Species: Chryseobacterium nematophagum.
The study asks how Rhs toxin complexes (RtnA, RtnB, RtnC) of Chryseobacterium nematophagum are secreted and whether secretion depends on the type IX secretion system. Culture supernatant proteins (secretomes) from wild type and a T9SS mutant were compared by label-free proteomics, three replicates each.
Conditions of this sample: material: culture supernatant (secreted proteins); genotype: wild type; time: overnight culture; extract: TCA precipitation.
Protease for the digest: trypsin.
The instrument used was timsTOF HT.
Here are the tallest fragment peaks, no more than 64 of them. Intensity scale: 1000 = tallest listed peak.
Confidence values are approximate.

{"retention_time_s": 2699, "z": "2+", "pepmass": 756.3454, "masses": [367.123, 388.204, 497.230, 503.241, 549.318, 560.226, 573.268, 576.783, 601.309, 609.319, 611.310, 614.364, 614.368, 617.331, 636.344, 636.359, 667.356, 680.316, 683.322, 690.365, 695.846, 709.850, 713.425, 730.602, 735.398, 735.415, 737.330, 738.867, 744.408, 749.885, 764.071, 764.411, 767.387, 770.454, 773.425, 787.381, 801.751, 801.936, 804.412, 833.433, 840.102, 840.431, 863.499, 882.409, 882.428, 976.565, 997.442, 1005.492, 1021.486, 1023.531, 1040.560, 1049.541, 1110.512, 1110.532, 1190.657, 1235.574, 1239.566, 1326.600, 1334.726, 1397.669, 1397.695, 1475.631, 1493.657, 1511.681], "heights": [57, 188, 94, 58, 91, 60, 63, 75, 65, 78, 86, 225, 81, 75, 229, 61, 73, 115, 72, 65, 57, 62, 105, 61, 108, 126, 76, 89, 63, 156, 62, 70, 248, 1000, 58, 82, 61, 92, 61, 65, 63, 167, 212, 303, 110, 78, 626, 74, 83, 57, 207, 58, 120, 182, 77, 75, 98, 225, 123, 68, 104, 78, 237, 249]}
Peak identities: [(549.318, "y4"), (636.344, "y5 +S"), (767.387, "y6 +M"), (882.409, "y7 +D"), (997.442, "y8 +N(+0.98)"), (1110.532, "y9 +L"), (1239.566, "y10 +E"), (1326.600, "y11 +S"), (497.230, "b5-H2O"), (1511.681, "prec")]
What it could be:
  GQSELN(+0.98)DMSNFIR	99%
Modified residues: deamidation on N6
Calculated monoisotopic mass: 1510.6722 Da
Error: +2.7 ppm
Share of listed intensity explained: 28%
Cleavages seen: 8 of 12
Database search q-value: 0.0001